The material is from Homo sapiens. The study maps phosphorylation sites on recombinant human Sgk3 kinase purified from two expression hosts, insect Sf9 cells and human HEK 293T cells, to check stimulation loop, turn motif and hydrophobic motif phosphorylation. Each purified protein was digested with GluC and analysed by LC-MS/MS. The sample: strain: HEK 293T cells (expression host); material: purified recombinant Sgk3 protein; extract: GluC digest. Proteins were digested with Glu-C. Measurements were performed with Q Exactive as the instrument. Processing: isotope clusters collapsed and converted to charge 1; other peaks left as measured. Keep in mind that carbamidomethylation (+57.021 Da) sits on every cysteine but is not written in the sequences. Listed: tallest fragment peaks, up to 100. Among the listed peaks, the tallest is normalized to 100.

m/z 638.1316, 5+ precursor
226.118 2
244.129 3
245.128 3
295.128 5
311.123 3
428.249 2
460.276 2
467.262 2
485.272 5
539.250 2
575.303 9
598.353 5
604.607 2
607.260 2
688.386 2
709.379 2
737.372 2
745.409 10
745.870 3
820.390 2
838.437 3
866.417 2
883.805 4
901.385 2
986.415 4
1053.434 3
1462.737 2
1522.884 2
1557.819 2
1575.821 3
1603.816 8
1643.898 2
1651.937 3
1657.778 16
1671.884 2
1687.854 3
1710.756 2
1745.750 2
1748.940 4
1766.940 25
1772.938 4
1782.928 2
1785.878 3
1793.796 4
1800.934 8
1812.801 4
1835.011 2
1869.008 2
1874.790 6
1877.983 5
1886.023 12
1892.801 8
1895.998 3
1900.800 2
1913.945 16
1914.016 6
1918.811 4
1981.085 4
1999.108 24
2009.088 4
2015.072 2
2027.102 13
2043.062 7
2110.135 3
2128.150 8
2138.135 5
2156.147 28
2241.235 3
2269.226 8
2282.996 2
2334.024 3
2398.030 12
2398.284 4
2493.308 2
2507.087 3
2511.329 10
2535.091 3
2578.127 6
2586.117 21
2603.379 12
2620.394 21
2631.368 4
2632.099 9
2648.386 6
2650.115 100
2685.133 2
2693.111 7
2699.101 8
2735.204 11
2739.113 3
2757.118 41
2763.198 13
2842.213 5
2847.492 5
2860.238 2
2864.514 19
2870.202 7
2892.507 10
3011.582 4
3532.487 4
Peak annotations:
295.128 y2
539.250 y4
1522.884 b13
1766.940 b15
1914.016 b16
2027.102 b17
2156.147 b18
2269.226 b19
2511.329 b21
2648.386 b22
2892.507 b24
901.385 y7-NH3
1748.940 b15-H2O
1895.998 b16-H2O
2009.088 b17-H2O
2138.135 b18-H2O
2493.308 b21-H2O
2631.368 b22-NH3
1886.023 a16
1999.108 a17
2128.150 a18
2241.235 a19
2620.394 a22
2864.514 a24
ID: LLEKDRQNRLGAKEDFLEIQNHPFFE
Certainty: 90%
Competing matches: none close
Explained intensity: 31%
Source protein: Serine/threonine-protein kinase Sgk3 (SGK3, Q96BR1)
Position in protein: 395-420